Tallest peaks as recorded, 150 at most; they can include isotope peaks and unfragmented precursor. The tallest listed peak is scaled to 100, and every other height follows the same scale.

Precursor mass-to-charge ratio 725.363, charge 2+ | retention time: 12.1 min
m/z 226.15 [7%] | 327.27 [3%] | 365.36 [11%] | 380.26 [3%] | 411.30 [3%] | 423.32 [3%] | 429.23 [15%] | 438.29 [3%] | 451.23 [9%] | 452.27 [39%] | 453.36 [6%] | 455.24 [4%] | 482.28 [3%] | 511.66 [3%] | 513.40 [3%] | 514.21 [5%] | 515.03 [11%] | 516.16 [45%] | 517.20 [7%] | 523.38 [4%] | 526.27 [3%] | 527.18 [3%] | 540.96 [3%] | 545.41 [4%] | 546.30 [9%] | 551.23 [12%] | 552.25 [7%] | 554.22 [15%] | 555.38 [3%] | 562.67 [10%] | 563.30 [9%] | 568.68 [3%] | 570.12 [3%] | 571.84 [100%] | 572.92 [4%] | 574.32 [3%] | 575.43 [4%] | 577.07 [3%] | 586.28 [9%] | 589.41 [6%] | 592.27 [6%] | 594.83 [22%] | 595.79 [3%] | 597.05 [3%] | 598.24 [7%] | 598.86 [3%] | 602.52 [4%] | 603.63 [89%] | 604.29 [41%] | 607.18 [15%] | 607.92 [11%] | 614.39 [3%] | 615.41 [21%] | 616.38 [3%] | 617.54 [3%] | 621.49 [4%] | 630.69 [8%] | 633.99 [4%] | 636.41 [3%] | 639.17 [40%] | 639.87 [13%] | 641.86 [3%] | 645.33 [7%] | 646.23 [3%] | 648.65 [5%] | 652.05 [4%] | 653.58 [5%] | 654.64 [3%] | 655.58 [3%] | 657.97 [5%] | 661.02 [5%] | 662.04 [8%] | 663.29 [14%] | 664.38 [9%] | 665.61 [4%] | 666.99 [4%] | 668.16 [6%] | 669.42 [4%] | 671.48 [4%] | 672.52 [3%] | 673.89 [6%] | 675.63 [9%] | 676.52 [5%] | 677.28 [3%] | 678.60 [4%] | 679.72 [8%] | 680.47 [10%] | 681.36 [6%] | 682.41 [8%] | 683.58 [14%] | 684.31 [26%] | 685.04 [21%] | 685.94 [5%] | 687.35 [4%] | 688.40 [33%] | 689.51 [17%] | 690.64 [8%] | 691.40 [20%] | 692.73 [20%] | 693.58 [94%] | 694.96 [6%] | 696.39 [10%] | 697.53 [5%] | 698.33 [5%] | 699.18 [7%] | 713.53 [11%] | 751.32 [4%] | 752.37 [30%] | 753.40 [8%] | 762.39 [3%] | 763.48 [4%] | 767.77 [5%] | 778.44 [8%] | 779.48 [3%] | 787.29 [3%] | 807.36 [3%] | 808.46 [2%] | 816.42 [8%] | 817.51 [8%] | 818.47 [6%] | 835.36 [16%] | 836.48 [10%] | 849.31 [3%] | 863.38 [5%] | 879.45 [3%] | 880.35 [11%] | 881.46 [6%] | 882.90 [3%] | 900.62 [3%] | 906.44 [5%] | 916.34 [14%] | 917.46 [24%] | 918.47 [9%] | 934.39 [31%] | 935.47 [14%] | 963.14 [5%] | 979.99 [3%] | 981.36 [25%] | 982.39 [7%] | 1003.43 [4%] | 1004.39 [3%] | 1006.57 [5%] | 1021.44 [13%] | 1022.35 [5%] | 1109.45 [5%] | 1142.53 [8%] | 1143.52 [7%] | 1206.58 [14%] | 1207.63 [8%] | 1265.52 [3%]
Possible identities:
1) ATAPQTQHVSPM(ox)R(+10) - 0.99
Modified residues: oxidation on M12 and a heavy SILAC label on R13
Formula: C53[13C]6H98N16[15N]4O20S
Matched intensity: 35%
Bonds covered: 10 of 12
Protein match: Elongation factor 1-delta (EEF1D, P29692)
Protein positions: 124-136
Order taken from the database: A1-T2, P11-M12
Ions assigned:
429.23  y3 +PM(ox)R(+10)
516.16  y4 +S
615.41  y5 +V
752.37  y6 +H
880.35  y7 +Q
981.36  y8 +T
1109.45  y9 +Q
1206.58  y10 +P
603.63  y10++
639.17  y11++ +A
835.36  b8
934.39  b9 +V
1021.44  b10 +S
1265.52  b12 +PM(ox)
226.15  b3-H2O
451.23  b5-H2O
452.27  b5-NH3
916.34  b9-H2O
917.46  b9-NH3
1003.43  b10-H2O
453.36  b5-NH3 isotope
517.20  y4 isotope
616.38  y5 isotope
753.40  y6 isotope
836.48  b8 isotope
881.46  y7 isotope
918.47  b9-NH3 isotope
935.47  b9 isotope
982.39  y8 isotope
1022.35  b10 isotope
1207.63  y10 isotope

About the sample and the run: Organism: Homo sapiens. Sample conditions: strain: RPE-1; material: cell lysate; extract: GFP nanotrap immunoprecipitation; silac channels: GFP (light), GFP-SNX3 (medium), GFP-SNX12 (heavy). Cleavage enzyme: trypsin. Acquisition details: instrument LTQ Orbitrap Velos, fragmentation CID. Fragment masses are of low resolution, good to about 0.5 m/z.